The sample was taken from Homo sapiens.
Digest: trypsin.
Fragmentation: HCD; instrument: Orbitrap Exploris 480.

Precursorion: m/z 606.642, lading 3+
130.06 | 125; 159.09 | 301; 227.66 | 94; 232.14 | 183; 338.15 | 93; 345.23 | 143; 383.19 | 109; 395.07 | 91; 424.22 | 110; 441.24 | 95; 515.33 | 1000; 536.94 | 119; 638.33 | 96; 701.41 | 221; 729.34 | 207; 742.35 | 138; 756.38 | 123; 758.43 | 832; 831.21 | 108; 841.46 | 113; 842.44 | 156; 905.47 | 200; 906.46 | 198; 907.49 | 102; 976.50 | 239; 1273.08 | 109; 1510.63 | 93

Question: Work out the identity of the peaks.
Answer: 232.14 is y2 +GR | 345.23 is y3 +L | 515.33 is y5 +GL | 701.41 is y6 +W | 758.43 is y7 +G | 905.47 is y8 +M[+15.9949] | 976.50 is y9 +A | 441.24 is b5 | 729.34 is b7 +QC[+57.0215] | 841.46 is y8-CH4SO | 424.22 is b5-NH3 | 159.09 is imm(W)

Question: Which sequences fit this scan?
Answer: {"LGNGVQC[+57.0215]LAM[+15.9949]GWGLLGR": 0.99}